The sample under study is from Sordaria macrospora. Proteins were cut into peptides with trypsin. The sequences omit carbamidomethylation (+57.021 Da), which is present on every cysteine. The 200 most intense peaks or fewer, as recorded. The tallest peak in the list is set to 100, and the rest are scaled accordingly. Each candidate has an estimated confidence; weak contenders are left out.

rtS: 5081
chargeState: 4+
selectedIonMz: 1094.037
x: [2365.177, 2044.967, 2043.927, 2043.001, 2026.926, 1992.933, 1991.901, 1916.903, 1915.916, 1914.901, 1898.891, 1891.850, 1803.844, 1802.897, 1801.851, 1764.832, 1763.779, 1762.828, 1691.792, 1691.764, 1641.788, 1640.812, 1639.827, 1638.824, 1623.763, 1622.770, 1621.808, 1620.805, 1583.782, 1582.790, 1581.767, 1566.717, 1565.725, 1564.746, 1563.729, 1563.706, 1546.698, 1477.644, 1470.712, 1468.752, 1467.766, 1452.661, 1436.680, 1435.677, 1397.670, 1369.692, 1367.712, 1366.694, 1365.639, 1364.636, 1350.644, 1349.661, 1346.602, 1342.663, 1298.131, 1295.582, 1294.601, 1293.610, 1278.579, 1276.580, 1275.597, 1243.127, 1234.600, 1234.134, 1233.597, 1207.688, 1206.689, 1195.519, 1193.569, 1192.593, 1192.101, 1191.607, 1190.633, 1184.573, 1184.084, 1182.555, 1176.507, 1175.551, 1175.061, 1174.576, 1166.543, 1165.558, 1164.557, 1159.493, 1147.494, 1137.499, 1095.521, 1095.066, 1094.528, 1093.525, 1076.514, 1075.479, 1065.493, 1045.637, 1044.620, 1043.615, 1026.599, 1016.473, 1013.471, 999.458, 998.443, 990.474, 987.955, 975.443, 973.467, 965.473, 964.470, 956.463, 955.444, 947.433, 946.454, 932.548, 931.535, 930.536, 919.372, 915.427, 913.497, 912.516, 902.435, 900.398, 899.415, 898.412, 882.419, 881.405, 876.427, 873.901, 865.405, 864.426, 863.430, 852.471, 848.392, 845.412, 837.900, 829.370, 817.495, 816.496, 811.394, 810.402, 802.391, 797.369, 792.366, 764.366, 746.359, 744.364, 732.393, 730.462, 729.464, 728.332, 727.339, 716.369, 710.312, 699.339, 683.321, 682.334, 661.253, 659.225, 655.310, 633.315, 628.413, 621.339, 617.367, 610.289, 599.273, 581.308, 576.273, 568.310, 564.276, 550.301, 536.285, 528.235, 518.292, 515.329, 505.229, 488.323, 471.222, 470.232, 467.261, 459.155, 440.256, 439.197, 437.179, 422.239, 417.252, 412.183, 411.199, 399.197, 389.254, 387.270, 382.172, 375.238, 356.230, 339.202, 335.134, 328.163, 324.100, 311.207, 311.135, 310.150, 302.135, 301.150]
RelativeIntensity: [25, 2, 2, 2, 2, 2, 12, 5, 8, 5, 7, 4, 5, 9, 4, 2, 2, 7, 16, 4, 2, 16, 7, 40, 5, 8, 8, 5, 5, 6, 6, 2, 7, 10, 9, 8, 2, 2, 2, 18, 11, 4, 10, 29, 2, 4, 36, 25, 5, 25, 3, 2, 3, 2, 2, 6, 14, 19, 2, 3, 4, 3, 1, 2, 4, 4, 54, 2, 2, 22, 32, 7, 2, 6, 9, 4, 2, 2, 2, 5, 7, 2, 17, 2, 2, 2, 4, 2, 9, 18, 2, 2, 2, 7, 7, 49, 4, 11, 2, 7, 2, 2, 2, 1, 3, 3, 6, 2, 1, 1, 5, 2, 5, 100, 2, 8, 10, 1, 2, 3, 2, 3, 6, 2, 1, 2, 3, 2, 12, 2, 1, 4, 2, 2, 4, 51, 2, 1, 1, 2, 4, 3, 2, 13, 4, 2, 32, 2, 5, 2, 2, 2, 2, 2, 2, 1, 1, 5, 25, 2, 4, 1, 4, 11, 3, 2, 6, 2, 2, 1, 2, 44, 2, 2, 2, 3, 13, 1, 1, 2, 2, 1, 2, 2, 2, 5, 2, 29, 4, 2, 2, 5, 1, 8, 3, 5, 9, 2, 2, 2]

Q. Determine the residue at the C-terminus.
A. R, that is, arginine.

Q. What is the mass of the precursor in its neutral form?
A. First m/z − 1.00728, then × 4: 4372.119 Da.

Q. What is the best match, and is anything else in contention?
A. VKFIEDMTEAEAAQQAGATPAGLQNYGNTCYLNSTLQVLR
Chance of being right: 0.99

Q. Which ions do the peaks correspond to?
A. 301.150 internal AGAT, 302.135 internal TEA, 324.100 internal CY, 328.163 internal AQQ, 335.134 internal NYG, 339.202 internal PAGL, 356.230 y6-H2O++, 375.238 b3, 387.270 y3, 389.254 internal KFI, 399.197 internal AAQQ, 467.261 internal PAGLQ, 488.323 b4, 505.229 internal FIED, 515.329 y4, 518.292 internal KFIE, 617.367 b5, 628.413 y5, 729.464 y6, 730.462 y6 isotope, 732.393 b6, 811.394 y14-NH3++, 816.496 y7, 817.495 y7 isotope, 845.412 b7-H2O, 863.430 b7, 864.426 b7 isotope, 912.516 y8-H2O, 913.497 y8-NH3, 930.536 y8, 931.535 y8 isotope, 946.454 b8-H2O, 964.470 b8, 965.473 b8 isotope, 987.955 b19-NH3++, 1026.599 y9-NH3, 1043.615 y9, 1044.620 y9 isotope, 1164.557 b10, 1165.558 b10 isotope, 1191.607 y21++, 1206.689 y10, 1207.688 y10 isotope, 1233.597 y22-NH3++, 1275.597 b11-H2O, 1276.580 b11-NH3, 1293.610 b11, 1364.636 b12, 1365.639 b12 isotope, 1366.694 y11, 1435.677 b13, 1436.680 b13 isotope, 1467.766 y12, 1546.698 b14-NH3, 1563.729 b14, 1564.746 b14 isotope, 1620.805 y14-H2O, 1621.808 y14-NH3, 1638.824 y14, 1639.827 y14 isotope, 1640.812 y31++, 1691.792 b15, 1762.828 b16, 1801.851 b17-H2O, 1898.891 y16-NH3, 1915.916 y16, 1916.903 y16 isotope, 2365.177 y21-NH3